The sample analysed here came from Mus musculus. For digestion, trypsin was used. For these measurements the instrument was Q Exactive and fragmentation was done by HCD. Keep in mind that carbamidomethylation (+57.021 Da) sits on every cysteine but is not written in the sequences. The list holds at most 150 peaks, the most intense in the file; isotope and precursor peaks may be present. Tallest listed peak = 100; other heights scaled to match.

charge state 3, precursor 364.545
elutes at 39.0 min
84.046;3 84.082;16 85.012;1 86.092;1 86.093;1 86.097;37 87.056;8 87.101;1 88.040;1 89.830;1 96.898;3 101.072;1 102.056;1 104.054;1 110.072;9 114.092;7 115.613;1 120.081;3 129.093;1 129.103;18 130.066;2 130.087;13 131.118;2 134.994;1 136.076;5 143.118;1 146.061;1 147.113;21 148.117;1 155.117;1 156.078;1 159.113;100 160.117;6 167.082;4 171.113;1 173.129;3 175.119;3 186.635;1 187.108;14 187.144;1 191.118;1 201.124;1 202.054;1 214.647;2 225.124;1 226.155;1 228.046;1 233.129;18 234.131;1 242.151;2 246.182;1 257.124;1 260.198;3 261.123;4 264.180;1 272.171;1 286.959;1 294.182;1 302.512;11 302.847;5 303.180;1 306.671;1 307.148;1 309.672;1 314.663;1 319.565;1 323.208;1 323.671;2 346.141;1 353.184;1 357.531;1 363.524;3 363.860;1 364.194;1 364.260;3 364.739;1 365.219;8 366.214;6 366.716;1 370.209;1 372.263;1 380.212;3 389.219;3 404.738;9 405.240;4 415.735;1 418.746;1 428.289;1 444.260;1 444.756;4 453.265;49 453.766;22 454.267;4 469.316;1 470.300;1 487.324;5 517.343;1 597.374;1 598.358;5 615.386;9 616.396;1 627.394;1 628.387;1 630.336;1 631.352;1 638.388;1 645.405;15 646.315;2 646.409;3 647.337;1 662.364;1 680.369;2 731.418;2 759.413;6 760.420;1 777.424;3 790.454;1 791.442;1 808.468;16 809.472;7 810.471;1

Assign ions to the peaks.
84.046 imm. Q-NH3, 84.082 imm. K-NH3, 86.097 imm. L/I, 87.101 imm. L/I M+1, 101.072 imm. Q, 129.103 y_1-H2O, 130.087 y_1-NH3, 136.076 imm. Y, 147.113 y_1, 148.117 y_1 M+1, 159.113 a_2, 160.117 a_2 M+1, 187.108 b_2, 233.129 internal PY-CO, 234.131 internal PY-CO M+1, 260.198 y_2, 261.123 internal PY, 302.512 y_7 3+, 302.847 y_7 3+ M+1, 303.180 y_7 3+ M+2, 323.208 y_5 2+, 404.738 y_6 2+, 405.240 y_6 2+ M+1, 444.260 y_7-H2O 2+, 444.756 y_7-NH3 2+, 453.265 y_7 2+, 453.766 y_7 2+ M+1, 454.267 y_7 2+ M+2, 517.343 y_4, 627.394 y_5-H2O, 645.405 y_5, 646.409 y_5 M+1, 759.413 internal PYQRTL, 760.420 internal PYQRTL M+1, 790.454 y_6-H2O, 791.442 y_6-NH3, 808.468 y_6, 809.472 y_6 M+1, 810.471 y_6 M+2

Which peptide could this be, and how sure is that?
SVPYQRTLK, 0.99